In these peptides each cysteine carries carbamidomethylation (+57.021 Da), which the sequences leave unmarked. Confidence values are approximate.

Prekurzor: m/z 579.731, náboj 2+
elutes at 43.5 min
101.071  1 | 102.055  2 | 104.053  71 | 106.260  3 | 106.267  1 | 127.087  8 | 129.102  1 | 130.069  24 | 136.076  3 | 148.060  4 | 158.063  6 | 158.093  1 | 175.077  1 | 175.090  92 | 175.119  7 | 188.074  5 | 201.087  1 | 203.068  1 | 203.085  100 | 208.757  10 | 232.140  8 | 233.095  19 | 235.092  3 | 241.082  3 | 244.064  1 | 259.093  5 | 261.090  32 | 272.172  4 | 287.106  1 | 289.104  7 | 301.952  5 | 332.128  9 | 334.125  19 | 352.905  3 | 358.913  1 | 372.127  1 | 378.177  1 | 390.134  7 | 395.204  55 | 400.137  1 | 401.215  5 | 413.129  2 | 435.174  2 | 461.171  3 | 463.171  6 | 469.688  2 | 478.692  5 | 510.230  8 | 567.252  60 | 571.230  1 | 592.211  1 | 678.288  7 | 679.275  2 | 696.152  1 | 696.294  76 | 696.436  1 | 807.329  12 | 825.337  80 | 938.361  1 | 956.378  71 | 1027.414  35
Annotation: 175.119 y1 +R | 232.140 y2 +G | 395.204 y3 +Y | 510.230 y4 +D | 567.252 y5 +G | 696.294 y6 +E | 825.337 y7 +E | 956.378 y8 +M | 478.692 y8²⁺ | 1027.414 y9 +A | 203.085 b2 +MA | 334.125 b3 +M | 463.171 b4 +E | 592.211 b5 +E | 158.093 y1-NH3 | 378.177 y3-NH3 | 678.288 y6-H2O | 807.329 y7-H2O | 938.361 y8-H2O | 469.688 y8-H2O²⁺ | 175.090 a2 | 435.174 a4 | 233.095 int(ME-CO) | 241.082 int(EE-H2O) | 259.093 int(EE) | 261.090 int(ME) | 332.128 int(AME) | 390.134 int(MEE) | 461.171 int(AMEE) | 102.055 Imm-E | 104.053 Imm-M | 136.076 Imm-Y
ID: MAMEEGDYGR [firm]
PTMs: none
Share of listed intensity explained: 88%
Bonds covered: 9 of 9
Order not fixed by the main ion series: none

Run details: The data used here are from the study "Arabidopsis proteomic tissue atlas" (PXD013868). Taxon: Arabidopsis thaliana. The sample: strain: Columbia-0; genotype: wild type. Digestion protease: trypsin. Instrument: Q Exactive HF (fragmentation by HCD).